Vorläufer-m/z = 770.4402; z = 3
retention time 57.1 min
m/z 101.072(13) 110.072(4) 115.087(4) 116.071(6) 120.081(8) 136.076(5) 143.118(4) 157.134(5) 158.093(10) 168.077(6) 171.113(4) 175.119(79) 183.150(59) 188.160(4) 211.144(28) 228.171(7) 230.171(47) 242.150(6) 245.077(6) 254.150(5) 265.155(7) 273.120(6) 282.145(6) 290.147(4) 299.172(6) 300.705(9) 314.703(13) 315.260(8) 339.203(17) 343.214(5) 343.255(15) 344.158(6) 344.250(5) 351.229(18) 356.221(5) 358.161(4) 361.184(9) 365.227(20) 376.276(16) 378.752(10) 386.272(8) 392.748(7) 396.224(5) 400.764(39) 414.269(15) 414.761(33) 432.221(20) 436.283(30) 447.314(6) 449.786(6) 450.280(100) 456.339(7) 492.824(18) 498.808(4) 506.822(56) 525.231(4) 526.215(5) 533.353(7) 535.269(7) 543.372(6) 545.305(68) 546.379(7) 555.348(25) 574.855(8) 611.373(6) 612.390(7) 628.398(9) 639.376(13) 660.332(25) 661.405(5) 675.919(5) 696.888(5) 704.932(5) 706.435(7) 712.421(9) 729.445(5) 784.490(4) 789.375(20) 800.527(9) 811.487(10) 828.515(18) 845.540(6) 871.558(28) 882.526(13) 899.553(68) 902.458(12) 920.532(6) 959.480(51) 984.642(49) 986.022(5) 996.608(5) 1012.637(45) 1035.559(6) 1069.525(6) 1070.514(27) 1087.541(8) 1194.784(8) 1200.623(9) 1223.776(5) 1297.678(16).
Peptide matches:
#1 [+229.1629]-RLETVALPLQGLEDLAADR - 0.99
Precursor error: +1.5 ppm
Share of listed intensity explained: 73%
Bonds covered: 17 of 18
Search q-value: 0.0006
Species: Mus musculus
Ions assigned:
b6++: 450.280
y1: 175.119
y5: 545.305
b6: 899.553
int(LP-CO): 183.150
b7++: 506.822
y9: 959.480
a7: 984.642
cleaved tag: 230.171
b7: 1012.637
b5++: 414.761
int(LP): 211.144
a6: 871.558
y10-NH3: 1070.514
y6: 660.332
b8++: 555.348
b4++: 365.227
y4: 432.221
y7: 789.375
b5: 828.515
int(PLQ): 339.203
y12: 1297.678
b6-NH3: 882.526
Imm-Q: 101.072
b3++: 314.703
y8: 902.458
y1-NH3: 158.093
b5-NH3: 811.487
b4-NH3: 712.421
y11: 1200.623
y3: 361.184
b3: 628.398
b1: 386.272
y10: 1087.541
y10-H2O++: 535.269
int(LQG): 299.172
y2-NH3: 273.120
b3-NH3: 611.373
y10-H2O: 1069.525
int(LQ): 242.150
y3-NH3: 344.158
int(ED): 245.077
b10++: 675.919
b4-H2O++: 356.221
int(PLQG): 396.224
b4: 729.445
y2: 290.147
int(VA-CO): 143.118
int(LED): 358.161
int(VA): 171.113
Likely interfering peptide: [+229.1629]-LLSYVDDEAFIRDVAK[+229.1629] (3+, m/z 771.44): y1 376.276, y2 447.314, b2 456.339, b3 543.372, y3 546.379, y4 661.405, b4 706.435, b6 920.532, b7 1035.559

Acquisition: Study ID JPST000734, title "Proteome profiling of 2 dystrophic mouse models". The analysed material came from Mus musculus. Sample conditions: strain: C57BL/6 background; material: tibialis anterior muscle; health: mixed: healthy and Duchenne muscular dystrophy models; time: 16 weeks of age; multiplexed genotypes: wild type, mdx, mdx52 (3 mice each); fraction: IEF fraction 37. Protease: trypsin. MS instrument: Q Exactive | fragmentation: HCD.